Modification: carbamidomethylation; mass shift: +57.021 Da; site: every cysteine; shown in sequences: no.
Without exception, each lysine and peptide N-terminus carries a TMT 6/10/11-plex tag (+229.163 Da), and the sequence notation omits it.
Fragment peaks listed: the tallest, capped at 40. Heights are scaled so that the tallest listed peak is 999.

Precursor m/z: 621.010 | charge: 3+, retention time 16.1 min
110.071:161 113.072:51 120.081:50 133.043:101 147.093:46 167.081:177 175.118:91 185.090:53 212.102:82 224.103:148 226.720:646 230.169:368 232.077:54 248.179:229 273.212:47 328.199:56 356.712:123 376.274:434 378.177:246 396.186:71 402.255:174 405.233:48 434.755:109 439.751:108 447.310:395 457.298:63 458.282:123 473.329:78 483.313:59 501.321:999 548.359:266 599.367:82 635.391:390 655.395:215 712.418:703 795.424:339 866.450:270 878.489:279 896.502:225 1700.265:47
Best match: ATVPGGPSVACSTAK
Est. probability: 99%
PTMs: only the fixed ones; Molecular formula: C74[13C]8H139N19[15N]2O25S; Calculated monoisotopic mass: 1860.0181 Da; Precursor neutral mass: 1860.008 Da; Stretches of unproven order: A1-T2, P4-G5, P7-S8
Identified fragments:
110.071 161 unassigned
113.072 51 unassigned
120.081 50 unassigned
133.043 101 Imm-C(cam)
147.093 46 unassigned
167.081 177 internal PS-18
175.118 91 unassigned
185.090 53 internal PS
212.102 82 internal PGG
224.103 148 unassigned
226.720 646 unassigned
230.169 368 intact tag
232.077 54 internal AC
248.179 229 unassigned
273.212 47 a1
328.199 56 unassigned
356.712 123 unassigned
376.274 434 y1
378.177 246 unassigned
396.186 71 internal PGGPS
402.255 174 b2
405.233 48 unassigned
434.755 109 unassigned
439.751 108 unassigned
447.310 395 y2
457.298 63 unassigned
458.282 123 unassigned
473.329 78 a3
483.313 59 b3-18
501.321 999 b3
548.359 266 y3
599.367 82 unassigned
635.391 390 y4
655.395 215 b5
712.418 703 b6
795.424 339 y5
866.450 270 y6
878.489 279 b8-18
896.502 225 b8
1700.265 47 unassigned

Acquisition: Material from Arabidopsis thaliana was analysed. The protease used was trypsin. Note that the data were acquired on Q Exactive with HCD fragmentation.